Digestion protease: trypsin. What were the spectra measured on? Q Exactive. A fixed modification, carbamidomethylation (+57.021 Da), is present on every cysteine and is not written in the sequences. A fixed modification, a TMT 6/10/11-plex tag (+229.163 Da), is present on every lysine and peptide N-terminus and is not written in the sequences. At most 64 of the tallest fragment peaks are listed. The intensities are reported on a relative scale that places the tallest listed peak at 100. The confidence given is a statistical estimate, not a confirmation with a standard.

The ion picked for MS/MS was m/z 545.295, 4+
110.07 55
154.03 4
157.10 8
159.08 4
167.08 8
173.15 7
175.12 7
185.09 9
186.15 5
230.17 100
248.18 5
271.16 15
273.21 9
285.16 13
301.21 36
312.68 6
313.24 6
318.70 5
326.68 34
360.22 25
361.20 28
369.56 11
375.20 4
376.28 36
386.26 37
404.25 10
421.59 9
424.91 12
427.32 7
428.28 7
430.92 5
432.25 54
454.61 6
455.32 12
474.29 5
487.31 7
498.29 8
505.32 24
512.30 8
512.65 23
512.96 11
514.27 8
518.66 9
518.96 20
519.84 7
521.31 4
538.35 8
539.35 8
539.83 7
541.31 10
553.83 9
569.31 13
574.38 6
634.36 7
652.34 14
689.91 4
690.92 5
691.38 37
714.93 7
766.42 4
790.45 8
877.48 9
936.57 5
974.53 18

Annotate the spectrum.
mz,ion
376.28,y_1 +K
505.32,y_2 +E
634.36,y_3 +E
691.38,y_4 +G
790.45,y_5 +V
877.48,y_6 +S
974.53,y_7 +P
714.93,y_9 2+ +PK
301.21,b_1 +A
432.25,b_2 +M
569.31,b_3 +H
285.16,b_3 2+
487.31,y_2-H2O
652.34,b_4-H3PO4
326.68,b_4-H3PO4 2+
375.20,b_5-H3PO4 2+
553.83,b_6-H3PO4 2+
273.21,a_1
404.25,a_2
541.31,a_3
157.10,int. VG
167.08,int. PS-H2O
185.09,int. PS
427.32,int. PK-CO
455.32,int. PK
110.07,immonium H
230.17,tag ion

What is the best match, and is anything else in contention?
1) AMHT[+79.9663]PKPSVGEEK 0.99